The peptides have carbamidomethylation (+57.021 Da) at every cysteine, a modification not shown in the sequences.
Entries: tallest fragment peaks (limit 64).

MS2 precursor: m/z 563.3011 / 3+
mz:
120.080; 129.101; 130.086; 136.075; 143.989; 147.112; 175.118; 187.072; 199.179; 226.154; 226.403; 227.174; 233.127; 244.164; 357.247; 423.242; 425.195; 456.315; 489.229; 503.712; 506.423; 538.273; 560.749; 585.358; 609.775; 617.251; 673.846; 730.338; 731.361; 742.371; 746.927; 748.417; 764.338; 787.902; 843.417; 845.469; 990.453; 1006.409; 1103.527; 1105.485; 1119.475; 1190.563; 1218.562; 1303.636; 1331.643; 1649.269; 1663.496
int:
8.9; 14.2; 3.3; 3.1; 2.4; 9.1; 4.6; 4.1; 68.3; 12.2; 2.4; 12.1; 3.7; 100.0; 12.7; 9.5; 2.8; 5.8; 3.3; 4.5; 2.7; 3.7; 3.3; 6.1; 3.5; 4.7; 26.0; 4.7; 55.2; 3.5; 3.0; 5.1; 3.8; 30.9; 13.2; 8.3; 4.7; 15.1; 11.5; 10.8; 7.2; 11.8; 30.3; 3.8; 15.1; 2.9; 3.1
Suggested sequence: LLDERDTPYEVLPK (very strong, 99%)
Mods: none | Molecular formula: C76H122N18O25 | Mass error: -0.8 ppm | Matched intensity: 74% | Backbone bonds with an ion: 11 of 13 | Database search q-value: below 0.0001 | Source protein: Trimethylguanosine synthase (tgs-1, Q94013) | Protein's organism: Caenorhabditis elegans
Fragment assignments: 244.164 is y2 | 199.179 is a2 | 731.361 is y12^2+ | 787.902 is y13^2+ | 673.846 is y11^2+ | 1331.643 is b11 | 129.101 is y1-H2O | 843.417 is b7 | 357.247 is y3 | 226.154 is y2-H2O | 227.174 is b2 | 1103.527 is b9 | 423.242 is y7^2+ | 147.112 is y1 | 845.469 is y7 | 585.358 is y5 | 456.315 is y4 | 748.417 is y6 | 742.371 is b6 | 489.229 is internal PYEV | 130.086 is y1-NH3 | 136.075 is Imm-Y

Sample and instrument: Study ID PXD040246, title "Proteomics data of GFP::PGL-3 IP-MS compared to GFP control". The biological material was derived from Caenorhabditis elegans. Sample conditions: material: embryos; treatment: heat stress (26 °C); extract: GFP-Trap immunoprecipitation. Protein cleavage by trypsin. Acquisition: HCD on Orbitrap Exploris 480.